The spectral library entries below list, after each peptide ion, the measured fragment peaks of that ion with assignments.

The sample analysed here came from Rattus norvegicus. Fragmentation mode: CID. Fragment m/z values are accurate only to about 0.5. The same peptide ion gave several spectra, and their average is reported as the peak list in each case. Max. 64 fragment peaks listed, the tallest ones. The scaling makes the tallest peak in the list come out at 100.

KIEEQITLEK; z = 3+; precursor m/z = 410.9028
129.00	2	?
197.20	2	?
225.10	2	b2-NH3
245.70	12	y4 2+
258.10	2	y2-H2O
276.20	3	y2
302.30	7	y5 2+
305.80	4	?
312.20	4	?
314.80	20	b5 2+
330.30	11	?
337.20	19	?
348.60	8	?
349.30	2	?
357.30	24	y6-H2O 2+
362.30	3	?
365.10	3	?
366.30	3	y6 2+
371.40	24	b6 2+
383.20	5	?
384.60	58	?
385.20	2	?
387.10	2	?
389.20	20	y3
390.10	4	y3 iso1
392.70	4	?
393.40	16	?
395.70	2	?
399.10	72	?
400.40	3	?
401.80	100	?
404.40	3	?
405.00	3	?
421.70	10	b7 2+ or y7-H2O 2+
422.40	3	?
430.90	2	y7 2+
451.40	9	?
469.60	3	?
477.30	2	?
485.80	3	?
490.30	57	y4
491.40	9	y4 iso1
494.80	19	?
500.30	5	b4
501.30	2	b4 iso1
512.20	2	?
512.90	4	?
517.30	4	?
530.20	2	?
532.20	2	?
533.60	2	?
540.10	4	?
542.90	11	b9 2+ or y9-H2O 2+
567.10	3	?
585.40	2	?
603.30	20	y5
604.40	4	y5 iso1
610.50	2	?
611.60	2	?
628.30	33	b5
629.40	6	b5 iso1
724.20	2	?
741.40	7	b6
742.60	2	b6 iso1
How sure: firm

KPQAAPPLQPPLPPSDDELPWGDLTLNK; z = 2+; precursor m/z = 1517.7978
496.40	14	b5
588.40	17	y5
803.60	14	b8
913.60	10	b9-H2O
914.60	13	b9-NH3
931.60	92	b9
932.60	39	b9 iso1
1043.60	53	y9
1044.60	23	y9 iso1
1053.00	24	?
1053.70	9	?
1156.60	17	y10
1157.70	11	y10 iso1
1221.70	9	b12-NH3
1238.70	85	b12
1239.80	48	b12 iso1
1240.80	14	?
1261.90	9	?
1267.70	10	y11-H2O
1270.20	69	y23 2+
1271.00	58	?
1285.70	39	y11
1286.70	22	y11 iso1
1341.20	15	y25 2+
1341.80	31	?
1342.70	18	?
1388.10	12	?
1396.50	17	?
1397.50	15	?
1400.70	57	y12
1401.70	36	y12 iso1
1402.70	11	?
1405.20	19	y26 2+
1406.10	69	?
1407.00	35	?
1445.10	12	?
1445.90	15	?
1453.80	10	y27 2+
1454.70	14	?
1495.60	14	?
1496.70	14	?
1497.80	11	?
1498.80	23	y13-NH3
1500.20	79	?
1501.10	100	?
1502.00	24	?
1634.90	42	b16
1635.90	32	b16 iso1
1636.90	11	?
1749.90	32	b17
1750.90	25	b17 iso1
1752.00	11	?
1778.90	15	y16-H2O
1779.80	15	y16-H2O iso1
1780.90	10	?
1796.90	92	y16
1797.90	75	y16 iso1
1799.00	26	?
1878.90	12	b18
1880.00	12	b18 iso1
1976.10	9	?
1992.10	37	b19
1993.10	35	b19 iso1
1994.10	16	?
How sure: firm